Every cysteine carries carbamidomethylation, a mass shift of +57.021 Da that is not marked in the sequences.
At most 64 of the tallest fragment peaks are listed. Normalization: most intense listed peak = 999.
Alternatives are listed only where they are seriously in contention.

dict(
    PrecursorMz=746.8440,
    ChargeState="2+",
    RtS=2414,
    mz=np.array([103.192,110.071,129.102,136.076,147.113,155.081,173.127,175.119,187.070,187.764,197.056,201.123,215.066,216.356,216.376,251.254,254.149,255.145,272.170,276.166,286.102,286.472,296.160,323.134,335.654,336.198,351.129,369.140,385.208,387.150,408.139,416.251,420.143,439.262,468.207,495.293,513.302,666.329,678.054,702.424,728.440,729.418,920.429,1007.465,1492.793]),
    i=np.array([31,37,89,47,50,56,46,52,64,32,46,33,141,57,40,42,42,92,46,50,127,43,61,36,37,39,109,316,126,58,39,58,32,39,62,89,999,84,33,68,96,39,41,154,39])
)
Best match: [Acetyl]-GDATVSYEDPPTAK
Assignment confidence: 85%
Runners-up: another sequence or form, probability 15%
Mods: acetylation on the N-terminus; Elemental formula: C64H97N15O26; Calculated mass: 1491.6729 Da; Precursor mass error: +0.4 ppm; Cleavages seen: 8 of 13; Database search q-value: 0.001; Protein's organism: Homo sapiens; Precursor neutral mass: 1491.673 Da; Residues the ladder does not order: G1-D2, Y7-D9, P11-A13
Matched peaks:
129.102 → y(1)-18
136.076 → imm Y
147.113 → y(1)
187.070 → a(2)
197.056 → b(2)-18
201.123 → y(2)-17
215.066 → b(2)
286.102 → b(3)
296.160 → internal PPT
369.140 → b(4)-18
387.150 → b(4)
408.139 → internal YED
416.251 → y(4)
468.207 → b(5)-18
495.293 → y(5)-18
513.302 → y(5)
920.429 → y(8)
1007.465 → y(9)

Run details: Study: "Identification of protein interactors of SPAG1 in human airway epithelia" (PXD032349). Sample organism: Homo sapiens. The protease here was trypsin. The peptide ions were fragmented by HCD; the mass spectrometer was Q Exactive HF.